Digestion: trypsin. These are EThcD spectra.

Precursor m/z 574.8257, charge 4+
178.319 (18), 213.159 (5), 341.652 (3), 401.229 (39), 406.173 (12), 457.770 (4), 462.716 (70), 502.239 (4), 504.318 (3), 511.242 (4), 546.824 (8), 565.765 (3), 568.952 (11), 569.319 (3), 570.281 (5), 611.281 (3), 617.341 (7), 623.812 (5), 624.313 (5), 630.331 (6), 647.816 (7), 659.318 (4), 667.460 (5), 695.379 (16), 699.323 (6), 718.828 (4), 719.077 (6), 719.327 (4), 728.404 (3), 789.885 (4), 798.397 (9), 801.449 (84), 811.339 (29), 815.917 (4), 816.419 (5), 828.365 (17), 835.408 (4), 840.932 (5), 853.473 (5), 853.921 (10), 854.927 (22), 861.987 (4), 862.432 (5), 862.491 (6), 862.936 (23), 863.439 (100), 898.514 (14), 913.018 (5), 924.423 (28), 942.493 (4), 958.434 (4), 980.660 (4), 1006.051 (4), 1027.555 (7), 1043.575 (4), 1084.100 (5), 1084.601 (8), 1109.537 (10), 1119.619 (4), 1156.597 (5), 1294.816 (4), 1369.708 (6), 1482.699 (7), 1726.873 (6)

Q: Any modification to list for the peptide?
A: None.

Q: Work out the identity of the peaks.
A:
213.159 → b2
502.239 → z8 2+
623.812 → y11 2+
624.313 → y11 2+ iso1
659.318 → z12 2+
667.460 → c6
695.379 → y19 3+
728.404 → y20 3+
815.917 → z15 2+
816.419 → z15 2+ iso1
862.491 → c16 2+
913.018 → c17 2+
942.493 → z17 2+
980.660 → c9
1006.051 → c19 2+
1084.100 → c20 2+
1084.601 → c20 2+ iso1
1294.816 → c13
1726.873 → y16-NH3

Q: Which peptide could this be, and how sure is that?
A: IVLARPLVTSGLGDWQTEGRK
Probability: 99%
Likely co-fragmented peptide: HMANVEELPAEPFLK, 3+, precursor 575.63. Ions: y4 504.318, y7 801.449, b7 811.339, b8 924.423, y9 1043.575